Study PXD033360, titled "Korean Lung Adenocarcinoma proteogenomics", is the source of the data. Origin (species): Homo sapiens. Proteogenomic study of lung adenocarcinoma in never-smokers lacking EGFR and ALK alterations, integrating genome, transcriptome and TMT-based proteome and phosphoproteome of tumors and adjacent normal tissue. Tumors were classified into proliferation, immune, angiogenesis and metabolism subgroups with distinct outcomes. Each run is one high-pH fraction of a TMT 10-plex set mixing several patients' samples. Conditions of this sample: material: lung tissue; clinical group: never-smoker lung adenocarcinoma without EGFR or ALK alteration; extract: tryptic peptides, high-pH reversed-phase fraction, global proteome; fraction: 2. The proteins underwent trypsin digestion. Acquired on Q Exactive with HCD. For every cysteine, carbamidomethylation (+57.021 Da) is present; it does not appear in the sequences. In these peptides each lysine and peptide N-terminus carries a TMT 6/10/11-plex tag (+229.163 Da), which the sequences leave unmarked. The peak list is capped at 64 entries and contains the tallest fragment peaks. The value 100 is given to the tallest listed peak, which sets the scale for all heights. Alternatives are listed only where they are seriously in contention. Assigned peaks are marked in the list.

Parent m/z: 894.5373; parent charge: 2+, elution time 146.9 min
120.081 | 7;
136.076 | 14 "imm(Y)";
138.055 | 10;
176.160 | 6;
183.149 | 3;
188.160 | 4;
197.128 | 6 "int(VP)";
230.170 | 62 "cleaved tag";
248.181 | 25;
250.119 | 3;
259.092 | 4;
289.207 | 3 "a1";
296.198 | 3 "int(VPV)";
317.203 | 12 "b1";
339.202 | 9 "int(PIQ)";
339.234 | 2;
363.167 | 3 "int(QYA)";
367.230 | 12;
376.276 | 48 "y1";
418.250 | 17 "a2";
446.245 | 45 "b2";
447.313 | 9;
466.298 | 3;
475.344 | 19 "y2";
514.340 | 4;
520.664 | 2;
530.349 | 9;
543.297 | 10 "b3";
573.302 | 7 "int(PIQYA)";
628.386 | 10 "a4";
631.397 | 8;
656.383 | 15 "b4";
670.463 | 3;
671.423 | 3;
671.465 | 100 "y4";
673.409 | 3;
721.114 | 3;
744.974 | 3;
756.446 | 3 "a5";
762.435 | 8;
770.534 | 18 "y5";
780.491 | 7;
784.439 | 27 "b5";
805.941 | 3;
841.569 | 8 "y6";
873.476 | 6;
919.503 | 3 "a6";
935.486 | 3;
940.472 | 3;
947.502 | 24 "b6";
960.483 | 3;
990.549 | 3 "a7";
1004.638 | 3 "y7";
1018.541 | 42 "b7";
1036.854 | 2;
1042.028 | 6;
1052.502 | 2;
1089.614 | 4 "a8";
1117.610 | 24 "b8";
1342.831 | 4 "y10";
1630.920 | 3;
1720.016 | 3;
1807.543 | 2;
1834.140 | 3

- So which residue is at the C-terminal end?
  Lysine, i.e. K.

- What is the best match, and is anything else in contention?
  SEPIQYAVPVVK [99%]

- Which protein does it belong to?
  Unconventional myosin-Ic (MYO1C, O00159), residues 916 to 927.

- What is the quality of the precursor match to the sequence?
  theoretical_mz=894.5372; error=+0.1 ppm.

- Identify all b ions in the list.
  b1, b2, b3, b4, b5, b6, b7 and b8.